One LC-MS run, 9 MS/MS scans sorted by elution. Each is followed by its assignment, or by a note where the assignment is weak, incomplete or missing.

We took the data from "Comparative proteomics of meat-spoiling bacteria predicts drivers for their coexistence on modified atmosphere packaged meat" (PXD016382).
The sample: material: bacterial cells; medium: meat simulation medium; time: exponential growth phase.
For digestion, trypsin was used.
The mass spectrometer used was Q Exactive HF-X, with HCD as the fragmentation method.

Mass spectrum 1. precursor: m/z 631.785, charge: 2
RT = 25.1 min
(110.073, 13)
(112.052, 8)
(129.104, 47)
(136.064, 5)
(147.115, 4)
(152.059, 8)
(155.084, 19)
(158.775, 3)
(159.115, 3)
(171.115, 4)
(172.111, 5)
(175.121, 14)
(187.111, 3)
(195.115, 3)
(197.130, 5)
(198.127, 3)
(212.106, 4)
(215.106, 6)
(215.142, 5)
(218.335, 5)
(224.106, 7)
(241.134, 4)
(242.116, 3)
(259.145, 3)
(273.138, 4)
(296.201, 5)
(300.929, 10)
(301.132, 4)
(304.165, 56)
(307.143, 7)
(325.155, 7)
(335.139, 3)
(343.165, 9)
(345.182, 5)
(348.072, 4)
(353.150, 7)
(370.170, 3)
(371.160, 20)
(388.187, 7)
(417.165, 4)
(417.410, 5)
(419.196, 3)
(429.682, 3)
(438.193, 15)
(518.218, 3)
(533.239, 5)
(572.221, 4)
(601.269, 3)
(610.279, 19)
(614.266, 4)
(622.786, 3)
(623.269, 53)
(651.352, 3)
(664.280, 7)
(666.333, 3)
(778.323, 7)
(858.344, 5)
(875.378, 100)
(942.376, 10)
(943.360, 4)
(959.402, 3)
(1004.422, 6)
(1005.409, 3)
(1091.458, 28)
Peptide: [+43.0058]-KSEPNMNDER
Chance of being right: 0.90
Monoisotopic mass: 1261.5357 Da | Observed mass: 1261.555 Da | Order not shown by the fragments: none
Fragment ions: {"y7": 875.378, "y2": 304.165, "precursor-NH3++": 623.269, "y9": 1091.458, "b3-NH3": 371.160, "y7++": 438.193, "y1": 175.121, "b8-NH3": 942.376, "y5": 664.280, "b3": 388.187, "y6": 778.323, "y8": 1004.422, "y4": 533.239, "b1": 172.111, "y7-NH3": 858.344, "int PNMND": 572.221, "int PN": 212.106, "b2-H2O": 241.134, "b2": 259.145, "b8": 959.402, "y3": 419.196, "y7-NH3++": 429.682, "b2-NH3": 242.116}

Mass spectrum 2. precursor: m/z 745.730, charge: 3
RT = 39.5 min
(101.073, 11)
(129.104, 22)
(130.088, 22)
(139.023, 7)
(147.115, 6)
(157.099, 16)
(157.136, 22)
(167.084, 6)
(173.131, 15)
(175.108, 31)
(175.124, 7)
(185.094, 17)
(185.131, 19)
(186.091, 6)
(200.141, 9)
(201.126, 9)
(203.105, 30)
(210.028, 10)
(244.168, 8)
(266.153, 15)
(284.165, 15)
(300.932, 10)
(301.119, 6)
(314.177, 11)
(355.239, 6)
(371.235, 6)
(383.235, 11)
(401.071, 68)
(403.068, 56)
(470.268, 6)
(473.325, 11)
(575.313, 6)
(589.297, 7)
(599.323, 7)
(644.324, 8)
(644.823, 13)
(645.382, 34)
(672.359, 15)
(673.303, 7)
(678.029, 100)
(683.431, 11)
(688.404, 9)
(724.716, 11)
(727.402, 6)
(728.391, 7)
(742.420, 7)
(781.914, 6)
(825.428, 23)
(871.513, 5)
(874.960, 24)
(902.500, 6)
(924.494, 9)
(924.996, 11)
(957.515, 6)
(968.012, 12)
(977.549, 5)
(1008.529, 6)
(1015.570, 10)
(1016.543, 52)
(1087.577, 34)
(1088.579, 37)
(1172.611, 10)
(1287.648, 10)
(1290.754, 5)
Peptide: TTPSVVSFKN[+0.9840]GENQVGDVAKR as its M+1 isotope
Chance of being right: 0.40
Observed mass: 2234.168 Da (M+1 peak)
Fragment ions: {"y19+++": 678.029, "y19++": 1016.543, "y6": 645.382, "a2": 175.108, "b2": 203.105, "y16++": 874.960, "y15++": 825.428, "b2-H2O": 185.094, "int PSV-H2O": 266.153, "int PSV": 284.165, "b7": 672.359, "y12++ 13C": 644.823, "y18++": 968.012, "immonium Q": 101.073, "int PSVV": 383.235, "y17++ 13C": 924.996, "y4": 473.325, "y12": 1287.648, "y11": 1172.611, "y17++": 924.494, "y12++": 644.324, "y1": 175.124, "int PSVVS": 470.268, "y14++": 781.914, "int GEN": 301.119}

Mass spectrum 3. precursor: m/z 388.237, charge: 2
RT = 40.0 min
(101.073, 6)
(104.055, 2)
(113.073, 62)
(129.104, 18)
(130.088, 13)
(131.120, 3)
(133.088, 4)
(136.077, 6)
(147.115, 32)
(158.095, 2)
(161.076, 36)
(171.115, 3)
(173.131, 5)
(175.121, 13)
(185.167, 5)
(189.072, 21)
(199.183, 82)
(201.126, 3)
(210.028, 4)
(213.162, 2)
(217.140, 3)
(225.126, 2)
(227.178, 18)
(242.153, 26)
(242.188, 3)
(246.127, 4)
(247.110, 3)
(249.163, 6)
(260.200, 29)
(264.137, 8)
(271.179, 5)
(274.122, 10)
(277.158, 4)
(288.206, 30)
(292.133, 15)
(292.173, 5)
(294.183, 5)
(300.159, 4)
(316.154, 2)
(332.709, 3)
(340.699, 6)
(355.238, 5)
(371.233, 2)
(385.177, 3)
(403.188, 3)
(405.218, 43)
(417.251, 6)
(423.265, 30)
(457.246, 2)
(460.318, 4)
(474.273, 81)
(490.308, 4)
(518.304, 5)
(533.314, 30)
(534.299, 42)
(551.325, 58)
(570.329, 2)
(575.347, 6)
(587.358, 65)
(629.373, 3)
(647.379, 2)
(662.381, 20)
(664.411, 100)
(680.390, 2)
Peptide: LSDSLLK
Chance of being right: 0.85
Lower-ranked matches: IDSSIIK (confidence 0.05)
Monoisotopic mass: 774.4487 Da | Observed mass: 774.459 Da | Peptide ends: one end was not made by the enzyme | Order not shown by the fragments: none
Fragment ions (best match): {"y1": 147.115, "y2": 260.200, "y6": 662.381, "y1-H2O": 129.104, "y1-NH3": 130.088, "y5": 575.347, "a2": 173.131, "y4": 460.318, "b2": 201.126, "y2-H2O": 242.188, "b4-H2O": 385.177, "b4": 403.188, "b3": 316.154}

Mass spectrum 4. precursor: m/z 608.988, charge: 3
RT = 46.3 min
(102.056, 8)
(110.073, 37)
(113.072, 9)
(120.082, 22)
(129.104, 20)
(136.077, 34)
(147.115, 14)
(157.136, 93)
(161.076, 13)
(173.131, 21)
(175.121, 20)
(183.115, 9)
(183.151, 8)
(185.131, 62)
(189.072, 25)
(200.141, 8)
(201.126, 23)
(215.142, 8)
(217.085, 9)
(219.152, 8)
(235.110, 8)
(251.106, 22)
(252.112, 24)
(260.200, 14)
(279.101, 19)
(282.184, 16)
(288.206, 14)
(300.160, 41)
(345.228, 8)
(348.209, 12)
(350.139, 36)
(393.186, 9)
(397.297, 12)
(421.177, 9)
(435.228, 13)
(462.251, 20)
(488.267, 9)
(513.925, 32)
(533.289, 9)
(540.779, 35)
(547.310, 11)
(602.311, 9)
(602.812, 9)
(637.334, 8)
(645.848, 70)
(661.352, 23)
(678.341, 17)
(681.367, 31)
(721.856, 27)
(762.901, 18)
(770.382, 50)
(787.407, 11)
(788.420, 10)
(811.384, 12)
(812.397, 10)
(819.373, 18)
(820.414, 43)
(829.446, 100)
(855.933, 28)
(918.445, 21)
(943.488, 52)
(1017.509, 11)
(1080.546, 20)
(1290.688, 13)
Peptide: LADYAPLHNPANAMGIR as its M+1 isotope
Chance of being right: 0.99
Monoisotopic mass: 1822.9148 Da | Observed mass: 1823.942 Da (M+1 peak) | Order not shown by the fragments: P6-L7, P10-A11, A13-M14
Fragment ions: {"y8": 829.446, "a2": 157.136, "y12++": 645.848, "b2": 185.131, "y9": 943.488, "y15++": 820.414, "b3": 300.160, "immonium H": 110.073, "int ADY": 350.139, "y10++": 540.779, "immonium Y": 136.077, "y13++": 681.367, "y16++": 855.933, "int MG": 189.072, "int HN": 252.112, "y6": 661.352, "int DY-CO": 251.106, "y1": 175.121, "int PLHN": 462.251, "y10": 1080.546, "int DY": 279.101, "y14++": 762.901, "int APL": 282.184, "y2": 288.206, "int MG-CO": 161.076, "y12": 1290.688, "int PLH": 348.209, "y5": 547.310, "int ADYA": 421.177, "y3": 345.228, "y12-NH3++": 637.334, "int YA": 235.110}

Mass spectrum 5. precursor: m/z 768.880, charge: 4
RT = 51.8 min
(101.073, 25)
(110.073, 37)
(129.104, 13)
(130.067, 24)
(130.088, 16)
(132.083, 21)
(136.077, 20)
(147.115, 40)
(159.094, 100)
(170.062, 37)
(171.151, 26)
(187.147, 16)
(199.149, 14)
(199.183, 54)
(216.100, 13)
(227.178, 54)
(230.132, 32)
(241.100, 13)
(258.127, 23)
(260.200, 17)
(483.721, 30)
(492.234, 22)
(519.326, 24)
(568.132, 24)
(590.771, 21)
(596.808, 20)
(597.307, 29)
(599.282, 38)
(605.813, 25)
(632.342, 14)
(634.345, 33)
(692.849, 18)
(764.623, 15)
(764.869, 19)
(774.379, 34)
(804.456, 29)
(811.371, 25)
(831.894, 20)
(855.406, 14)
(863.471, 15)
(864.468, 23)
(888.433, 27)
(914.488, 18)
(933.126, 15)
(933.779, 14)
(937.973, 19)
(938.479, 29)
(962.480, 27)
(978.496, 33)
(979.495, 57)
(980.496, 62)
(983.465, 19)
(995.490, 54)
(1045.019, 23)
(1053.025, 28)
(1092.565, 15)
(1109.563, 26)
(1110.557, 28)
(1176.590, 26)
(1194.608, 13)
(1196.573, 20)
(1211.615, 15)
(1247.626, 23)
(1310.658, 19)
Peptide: WAQQHGFQVDVLDYHAGDEAGIDSATIK as its M+1 isotope
Chance of being right: 0.99
Monoisotopic mass: 3070.4421 Da | Observed mass: 3071.491 Da (M+1 peak) | Order not shown by the fragments: Q3-F7, G17-A20, G21-I22, S24-T26
Fragment ions: {"immonium W": 159.094, "y19++": 995.490, "y1": 147.115, "b10++": 599.282, "immonium H": 110.073, "y15++": 774.379, "y6": 634.345, "a2": 230.132, "b8-NH3++": 483.721, "y8": 804.456, "y18++ 13C": 938.479, "y27+++": 962.480, "y17++": 888.433, "y12": 1176.590, "immonium Q": 101.073, "y5": 519.326, "b2": 258.127, "y20++": 1045.019, "y13": 1247.626, "b8++": 492.234, "b10-NH3++": 590.771, "y16++": 831.894, "immonium Y": 136.077, "b8": 983.465, "y18++": 937.973, "y14++": 692.849, "y2": 260.200, "y1-NH3": 130.088, "b7": 855.406, "y1-H2O": 129.104}

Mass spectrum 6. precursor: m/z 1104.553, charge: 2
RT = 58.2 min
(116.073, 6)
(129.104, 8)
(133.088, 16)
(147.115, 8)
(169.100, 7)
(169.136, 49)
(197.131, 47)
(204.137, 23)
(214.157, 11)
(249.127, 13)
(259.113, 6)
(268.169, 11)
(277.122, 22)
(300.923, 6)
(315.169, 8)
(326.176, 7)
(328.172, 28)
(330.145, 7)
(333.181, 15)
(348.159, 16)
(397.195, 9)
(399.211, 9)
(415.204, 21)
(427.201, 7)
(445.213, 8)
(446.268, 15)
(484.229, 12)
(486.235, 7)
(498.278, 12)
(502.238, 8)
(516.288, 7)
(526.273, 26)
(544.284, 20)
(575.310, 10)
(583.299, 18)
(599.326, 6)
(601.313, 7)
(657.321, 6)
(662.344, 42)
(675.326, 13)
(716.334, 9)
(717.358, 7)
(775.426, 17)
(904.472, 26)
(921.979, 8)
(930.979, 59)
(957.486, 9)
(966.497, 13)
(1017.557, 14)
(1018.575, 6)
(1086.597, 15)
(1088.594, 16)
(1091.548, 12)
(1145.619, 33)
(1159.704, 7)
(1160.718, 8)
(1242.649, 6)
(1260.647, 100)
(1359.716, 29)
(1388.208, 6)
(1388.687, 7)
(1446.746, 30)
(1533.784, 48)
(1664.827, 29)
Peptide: EFAPVM[+15.9949]SSVN[+0.9840]GAIEIAELEGK
Chance of being right: 0.75
Observed mass: 2207.091 Da
Fragment ions: {"y18++": 930.979, "y16": 1664.827, "b5-H2O": 526.273, "y2": 204.137, "b2": 277.122, "int APVM[+15.9949]": 415.204, "b5": 544.284, "b3": 348.159, "y4": 446.268, "y3": 333.181, "a2": 249.127, "y19++": 966.497, "int APV": 268.169, "y5": 575.310, "y19-H2O++": 957.486, "y1-H2O": 129.104, "y18-H2O++": 921.979, "y1": 147.115, "b4": 445.213, "y3-H2O": 315.169, "b4-H2O": 427.201, "b3-H2O": 330.145, "a5": 516.288, "b2-H2O": 259.113}

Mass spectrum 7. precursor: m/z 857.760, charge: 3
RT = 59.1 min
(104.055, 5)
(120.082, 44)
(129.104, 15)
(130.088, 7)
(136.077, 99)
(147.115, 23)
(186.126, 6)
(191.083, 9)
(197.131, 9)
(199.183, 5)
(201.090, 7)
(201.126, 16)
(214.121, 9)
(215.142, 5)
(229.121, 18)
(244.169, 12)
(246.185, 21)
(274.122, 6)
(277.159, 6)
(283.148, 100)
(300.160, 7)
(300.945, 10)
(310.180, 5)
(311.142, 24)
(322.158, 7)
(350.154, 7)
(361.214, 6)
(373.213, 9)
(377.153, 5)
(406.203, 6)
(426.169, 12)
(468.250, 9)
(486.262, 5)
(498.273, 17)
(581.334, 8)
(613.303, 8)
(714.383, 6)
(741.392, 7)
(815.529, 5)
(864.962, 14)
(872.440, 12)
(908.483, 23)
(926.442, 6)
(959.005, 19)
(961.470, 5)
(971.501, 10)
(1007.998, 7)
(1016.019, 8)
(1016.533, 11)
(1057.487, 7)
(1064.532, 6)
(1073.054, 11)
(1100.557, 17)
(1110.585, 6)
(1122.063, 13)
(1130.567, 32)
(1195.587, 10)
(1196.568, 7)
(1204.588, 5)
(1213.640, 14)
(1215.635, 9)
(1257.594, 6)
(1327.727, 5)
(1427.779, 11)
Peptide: YFDNNTSGMITLLEVMKDHDVK as its M+1 isotope
Chance of being right: 0.99
Monoisotopic mass: 2569.2193 Da | Observed mass: 2570.258 Da (M+1 peak) | Order not shown by the fragments: Y1-F2, G8-I10, T11-L12
Fragment ions: {"a2": 283.148, "immonium Y": 136.077, "immonium F": 120.082, "y20++": 1130.567, "b2": 311.142, "y16++": 908.483, "y1": 147.115, "y2": 246.185, "y17++": 959.005, "int EV": 229.121, "y4": 498.273, "y9": 1100.557, "int EV-CO": 201.126, "y1-H2O": 129.104, "y15++": 864.962, "y10": 1213.640, "y20-NH3++": 1122.063, "b3": 426.169, "y7": 872.440, "y19++": 1073.054, "y12": 1427.779, "y8": 971.501, "y21-NH3++": 1195.587, "int IT-H2O": 197.131, "y18++": 1016.019, "y5": 613.303, "y1-NH3": 130.088, "y6": 741.392, "y3": 361.214, "y12++": 714.383, "y19-NH3++": 1064.532, "immonium M": 104.055, "y8++": 486.262, "int FDN": 377.153, "int IT": 215.142}

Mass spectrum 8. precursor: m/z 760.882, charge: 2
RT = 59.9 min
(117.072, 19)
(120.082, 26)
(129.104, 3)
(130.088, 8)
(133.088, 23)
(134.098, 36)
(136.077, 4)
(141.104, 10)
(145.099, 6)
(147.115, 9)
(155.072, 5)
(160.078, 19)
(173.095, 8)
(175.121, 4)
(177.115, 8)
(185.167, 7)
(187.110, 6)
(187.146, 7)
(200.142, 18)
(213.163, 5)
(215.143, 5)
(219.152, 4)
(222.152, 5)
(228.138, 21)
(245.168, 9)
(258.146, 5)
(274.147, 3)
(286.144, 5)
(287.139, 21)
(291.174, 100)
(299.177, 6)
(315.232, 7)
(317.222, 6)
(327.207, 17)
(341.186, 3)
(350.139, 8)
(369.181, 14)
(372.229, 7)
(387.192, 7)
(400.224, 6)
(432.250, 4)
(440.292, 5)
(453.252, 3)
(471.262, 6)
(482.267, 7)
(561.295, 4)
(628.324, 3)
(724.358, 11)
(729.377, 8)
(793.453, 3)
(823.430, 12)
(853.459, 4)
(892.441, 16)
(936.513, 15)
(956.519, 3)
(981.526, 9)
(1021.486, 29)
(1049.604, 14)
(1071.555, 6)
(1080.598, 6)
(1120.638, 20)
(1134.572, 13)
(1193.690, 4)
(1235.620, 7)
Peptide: SDFVDYYEQLIK as its M+1 isotope
Chance of being right: 0.80
Observed mass: 1519.749 Da (M+1 peak)
Fragment ions: {"immonium F": 120.082, "y1": 147.115, "b3": 350.139, "y1-NH3": 130.088, "y8": 1071.555, "immonium Y": 136.077, "y1-H2O": 129.104, "y7": 956.519, "y6": 793.453}

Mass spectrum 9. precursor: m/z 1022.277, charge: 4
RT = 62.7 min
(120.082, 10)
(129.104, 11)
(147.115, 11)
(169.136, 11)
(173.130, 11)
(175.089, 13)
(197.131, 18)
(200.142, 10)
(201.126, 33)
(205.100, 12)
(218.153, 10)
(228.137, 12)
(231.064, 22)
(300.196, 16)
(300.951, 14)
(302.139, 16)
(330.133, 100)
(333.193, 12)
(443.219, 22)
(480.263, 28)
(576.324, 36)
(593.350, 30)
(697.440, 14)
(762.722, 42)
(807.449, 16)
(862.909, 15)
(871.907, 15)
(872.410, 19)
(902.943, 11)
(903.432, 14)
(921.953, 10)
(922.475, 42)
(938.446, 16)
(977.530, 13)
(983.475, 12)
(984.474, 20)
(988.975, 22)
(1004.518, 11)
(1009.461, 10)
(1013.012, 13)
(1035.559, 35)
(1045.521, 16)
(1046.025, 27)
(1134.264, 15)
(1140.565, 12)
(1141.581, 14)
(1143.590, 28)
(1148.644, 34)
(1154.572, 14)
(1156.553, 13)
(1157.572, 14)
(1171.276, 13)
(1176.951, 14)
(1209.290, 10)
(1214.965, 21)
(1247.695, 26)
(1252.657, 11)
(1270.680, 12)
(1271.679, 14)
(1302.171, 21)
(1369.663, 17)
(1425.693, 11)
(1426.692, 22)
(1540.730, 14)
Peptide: DDVLNQEDNLGLNEEEKNNIADKNIVLIDDVLFTGR as its M+1 isotope
Chance of being right: 0.50
Lower-ranked matches: DDVLNQEDNLGLN[+0.9840]EEEKNNIADKNIVLIDDVLFTGR (confidence 0.05); DDVLNQEDNLGLNEEEKNN[+0.9840]IADKNIVLIDDVLFTGR (confidence 0.05); DDVLNQEDN[+0.9840]LGLNEEEKNNIADKNIVLIDDVLFTGR (confidence 0.05)
Observed mass: 4085.079 Da (M+1 peak)
Fragment ions (best match): {"b3": 330.133, "y8": 922.475, "y5-NH3": 576.324, "y9": 1035.559, "y10": 1148.644, "y5": 593.350, "y4": 480.263, "b4": 443.219, "b2": 231.064, "y32+++": 1214.965, "y7": 807.449, "a3": 302.139, "y30+++": 1134.264, "y31+++": 1176.951, "int LN": 228.137, "y3": 333.193, "y33+++": 1252.657, "int LN-CO": 200.142, "immonium F": 120.082}